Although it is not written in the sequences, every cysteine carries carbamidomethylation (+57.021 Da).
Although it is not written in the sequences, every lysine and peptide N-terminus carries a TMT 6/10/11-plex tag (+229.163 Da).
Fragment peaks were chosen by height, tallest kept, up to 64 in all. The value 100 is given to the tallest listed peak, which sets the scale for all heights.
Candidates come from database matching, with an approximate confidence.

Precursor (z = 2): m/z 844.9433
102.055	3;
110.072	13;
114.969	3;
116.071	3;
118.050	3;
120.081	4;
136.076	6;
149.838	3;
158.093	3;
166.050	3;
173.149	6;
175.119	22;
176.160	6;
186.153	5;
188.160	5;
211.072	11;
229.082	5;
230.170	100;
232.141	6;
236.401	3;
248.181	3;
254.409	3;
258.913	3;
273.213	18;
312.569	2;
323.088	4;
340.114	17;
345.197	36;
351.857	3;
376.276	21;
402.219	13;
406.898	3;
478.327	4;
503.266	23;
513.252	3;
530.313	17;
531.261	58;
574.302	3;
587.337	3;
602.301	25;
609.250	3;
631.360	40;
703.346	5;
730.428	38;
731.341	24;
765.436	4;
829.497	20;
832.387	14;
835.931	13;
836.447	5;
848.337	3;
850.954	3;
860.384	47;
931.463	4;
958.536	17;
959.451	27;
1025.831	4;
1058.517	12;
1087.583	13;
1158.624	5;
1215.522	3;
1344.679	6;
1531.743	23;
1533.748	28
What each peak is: 102.055: imm. E, 230.170: tag ion, 345.197: b1, 376.276: y1, 402.219: b2, 503.266: a3, 513.252: b3-H2O, 530.313: y3, 531.261: b3, 574.302: a4, 602.301: b4, 631.360: y4, 703.346: a5, 730.428: y5, 731.341: b5, 829.497: y6, 832.387: a6, 835.931: parent-H2O++, 860.384: b6, 931.463: a7, 958.536: y7, 959.451: b7, 1058.517: b8, 1087.583: y8, 1158.624: y9, 1344.679: y11
ID: DGEAEEVVTN[-17.0265]GK (confidence 75%); else something else (confidence 25%)
Observed mass: 1687.872 Da

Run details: Source organism: Mus musculus. Sample conditions: strain: C57BL/6 background; material: tibialis anterior muscle; health: mixed: healthy and Duchenne muscular dystrophy models; time: 80 weeks of age; multiplexed genotypes: wild type, mdx, mdx52 (3 mice each); fraction: IEF fraction 14. The sample was digested using trypsin. Acquired on Q Exactive with HCD.